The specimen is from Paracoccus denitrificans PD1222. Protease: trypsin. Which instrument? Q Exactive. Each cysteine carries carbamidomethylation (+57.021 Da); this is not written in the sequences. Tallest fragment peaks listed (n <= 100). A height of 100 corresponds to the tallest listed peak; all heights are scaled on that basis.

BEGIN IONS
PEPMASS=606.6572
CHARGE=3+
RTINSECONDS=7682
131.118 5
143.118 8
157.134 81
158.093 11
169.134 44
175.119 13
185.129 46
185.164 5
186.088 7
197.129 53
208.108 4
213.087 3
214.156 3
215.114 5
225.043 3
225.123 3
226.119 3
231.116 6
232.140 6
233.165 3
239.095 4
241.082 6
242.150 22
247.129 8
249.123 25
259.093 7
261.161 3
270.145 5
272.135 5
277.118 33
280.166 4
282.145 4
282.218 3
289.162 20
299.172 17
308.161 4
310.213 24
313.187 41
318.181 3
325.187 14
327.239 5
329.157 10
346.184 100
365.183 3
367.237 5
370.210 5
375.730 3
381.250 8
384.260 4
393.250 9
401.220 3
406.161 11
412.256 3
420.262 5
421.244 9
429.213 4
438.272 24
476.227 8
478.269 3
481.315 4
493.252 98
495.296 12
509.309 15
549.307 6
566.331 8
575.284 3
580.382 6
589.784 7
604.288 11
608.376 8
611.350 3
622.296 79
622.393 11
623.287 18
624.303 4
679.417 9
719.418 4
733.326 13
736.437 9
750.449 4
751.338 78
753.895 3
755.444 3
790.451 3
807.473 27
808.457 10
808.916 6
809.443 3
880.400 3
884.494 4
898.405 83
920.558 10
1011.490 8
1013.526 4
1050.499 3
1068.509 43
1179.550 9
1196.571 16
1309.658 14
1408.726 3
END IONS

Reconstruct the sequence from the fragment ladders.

Given a precursor m/z of 606.6572 and a charge of 3+, the neutral mass equals 1816.950 Da.

Beginning at water plus a proton (19.018), read the y ions from the C-terminus:
y1 175.119: +156.101 = R
y2 232.140: +57.021 = G
y3 289.162: +57.022 = G
y4 346.184: +57.022 = G
y5 493.252: +147.068 = F
y6 622.296: +129.044 = E
y7 751.338: +129.042 = E
y8 898.405: +147.067 = F
y9 1011.490: +113.085 = L/I
y10 1068.509: +57.019 = G
y11 1196.571: +128.062 = Q
y12 1309.658: +113.087 = L/I
y13 1408.726: +99.068 = V
How far from the last y ion to MH+? 409.23 = a gap, not read here

Reading from the N-terminal end, the b series starts at a proton (1.007):
b2 185.129: +184.122 = maybe A + L/I; order not shown
b3 313.187: +128.058 = Q
b5 509.309: +196.122 = maybe P + V; order not shown
b6 622.393: +113.084 = L/I
b7 750.449: +128.056 = Q
b8 807.473: +57.024 = G
b9 920.558: +113.085 = L/I

Joining the ladders at b 313.187 and y 1408.726: 97.05 = P

These singly charged ions give only part of the sequence: <184.122>QPVLQGLFEEFGGGR. Any L could be I.

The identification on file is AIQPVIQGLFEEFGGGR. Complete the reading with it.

- AI: calculated 184.121, observed 184.122
Calculated mass 1816.947 Da; observed 1816.950 Da.

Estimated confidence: 99%
Ions assigned: 157.13 is a2 | 158.09 is y1-NH3 | 169.13 is internal PV-CO | 175.12 is y1 | 185.13 is b2 | 186.09 is internal QG | 197.13 is internal PV | 214.16 is internal IQ-CO | 215.11 is y2-NH3 | 226.12 is internal QP | 232.14 is y2 | 233.17 is internal LF-CO | 241.08 is internal EE-H2O | 242.15 is internal IQ | 247.13 is y5²⁺ | 249.12 is internal FE-CO | 259.09 is internal EE | 261.16 is internal LF | 272.14 is y3-NH3 | 277.12 is internal FE | 289.16 is y3 | 299.17 is internal IQG | 310.21 is internal PVI | 313.19 is b3 | 318.18 is internal GLF | 325.19 is internal QPV | 329.16 is y4-NH3 | 346.18 is y4 | 406.16 is internal FEE | 412.26 is internal IQGL | 438.27 is internal IQPV | 476.23 is y5-NH3 | 481.32 is a5 | 493.25 is y5 | 495.30 is internal PVIQG | 509.31 is b5 | 589.78 is y11-H2O²⁺ | 604.29 is y6-H2O | 608.38 is internal PVIQGL | 622.30 is y6 | 622.39 is b6 | 733.33 is y7-H2O | 750.45 is b7 | 751.34 is y7 | 790.45 is b8-NH3 | 807.47 is b8 | 880.40 is y8-H2O | 898.41 is y8 | 920.56 is b9 | 1011.49 is y9 | 1050.50 is y10-H2O | 1068.51 is y10 | 1179.55 is y11-NH3 | 1196.57 is y11 | 1309.66 is y12 | 1408.73 is y13